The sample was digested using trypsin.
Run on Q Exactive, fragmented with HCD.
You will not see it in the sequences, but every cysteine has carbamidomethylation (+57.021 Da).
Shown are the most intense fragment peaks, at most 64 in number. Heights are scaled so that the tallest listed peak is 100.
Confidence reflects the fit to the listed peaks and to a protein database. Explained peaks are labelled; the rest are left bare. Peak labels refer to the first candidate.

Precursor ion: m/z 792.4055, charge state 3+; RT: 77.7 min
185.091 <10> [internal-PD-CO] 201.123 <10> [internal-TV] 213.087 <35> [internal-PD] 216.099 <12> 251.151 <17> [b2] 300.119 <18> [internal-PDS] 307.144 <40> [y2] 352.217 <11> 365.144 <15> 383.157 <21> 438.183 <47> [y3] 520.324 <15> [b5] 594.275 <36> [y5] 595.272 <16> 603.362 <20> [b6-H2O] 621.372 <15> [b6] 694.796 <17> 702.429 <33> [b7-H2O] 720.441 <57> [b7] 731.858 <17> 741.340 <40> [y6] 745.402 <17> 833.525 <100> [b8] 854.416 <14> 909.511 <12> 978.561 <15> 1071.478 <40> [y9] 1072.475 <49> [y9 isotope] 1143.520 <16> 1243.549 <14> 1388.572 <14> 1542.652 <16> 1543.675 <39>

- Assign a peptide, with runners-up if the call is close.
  {"HLVGLTVIPDSTAGCIFGVMCK": "firm"}

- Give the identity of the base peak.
  Ion: b8. m/z: 833.525. Corresponds to the first 8 residues (HLVGLTVI), charge 1+.

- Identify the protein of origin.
  Testis-expressed protein 10 (Tex10, Q3URQ0), residues 759 to 780.